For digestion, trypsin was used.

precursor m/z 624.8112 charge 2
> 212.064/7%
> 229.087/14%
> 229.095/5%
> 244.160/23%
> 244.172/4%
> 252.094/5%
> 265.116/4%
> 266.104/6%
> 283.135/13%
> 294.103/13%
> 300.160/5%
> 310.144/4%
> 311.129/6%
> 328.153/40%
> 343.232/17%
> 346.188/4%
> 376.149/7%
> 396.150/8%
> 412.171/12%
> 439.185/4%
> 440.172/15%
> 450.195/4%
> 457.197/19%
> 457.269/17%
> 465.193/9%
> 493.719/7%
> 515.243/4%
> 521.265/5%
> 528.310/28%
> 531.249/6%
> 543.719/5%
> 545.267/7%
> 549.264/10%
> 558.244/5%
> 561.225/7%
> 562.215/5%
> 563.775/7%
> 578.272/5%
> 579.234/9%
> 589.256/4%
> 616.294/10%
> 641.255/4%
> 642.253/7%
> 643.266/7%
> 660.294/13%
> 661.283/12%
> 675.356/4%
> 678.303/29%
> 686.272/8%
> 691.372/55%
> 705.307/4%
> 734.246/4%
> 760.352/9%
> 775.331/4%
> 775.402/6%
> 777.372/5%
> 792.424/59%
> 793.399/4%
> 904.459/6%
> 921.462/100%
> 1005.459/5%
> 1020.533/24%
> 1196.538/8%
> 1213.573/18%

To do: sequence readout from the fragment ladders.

Precursor: m/z 624.8112; charge: 2+; neutral mass: 1247.608 Da.

y series, read from the C-terminus, beginning at water plus a proton (19.018):
y2 244.160: +225.142 = a gap consistent with K + P
y3 343.232: +99.072 = V
y4 457.269: +114.037 = N
y5 528.310: +71.041 = A
y6 691.372: +163.062 = Y
y7 792.424: +101.052 = T
y8 921.462: +129.038 = E
y9 1020.533: +99.071 = V
How far from the last y ion to MH+? 228.08 = a gap consistent with M + P, or N + N

b series (read from the N-terminus; start 1.007, a proton):
b2 229.095: +228.088 = a gap consistent with M + P, or N + N
b3 328.153: +99.058 = V
b4 457.197: +129.044 = E
b5 558.244: +101.047 = T
b? 1005.459: +447.215 = a gap that this step does not resolve
Delta mass, final b ion to full peptide (MH+ minus water): 225.15 = a gap consistent with K + P

The steps fix (228.088 Da)VETYANV(225.142 Da), where a mass stands for residues that they leave open.

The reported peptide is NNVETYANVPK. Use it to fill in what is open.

NN weighs 228.086, for the gap of 228.088.
PK weighs 225.148, for the gap of 225.142.
Total: 1247.615 Da calculated, 1247.608 Da from the precursor.

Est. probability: 99%
Annotation: [(921.462, "y8"), (792.424, "y7"), (691.372, "y6"), (328.153, "b3"), (528.310, "y5"), (1020.533, "y9"), (244.160, "y2"), (457.197, "b4"), (457.269, "y4"), (343.232, "y3"), (440.172, "b4-NH3"), (616.294, "prec-NH3++"), (465.193, "internal ETYA"), (212.064, "b2-NH3"), (311.129, "b3-NH3"), (775.402, "y7-NH3"), (904.459, "y8-NH3"), (229.095, "b2"), (1005.459, "b9"), (300.160, "a3"), (558.244, "b5"), (310.144, "b3-H2O"), (450.195, "internal TYAN"), (346.188, "y6++"), (265.116, "internal TY"), (775.331, "b7-NH3"), (439.185, "b4-H2O")]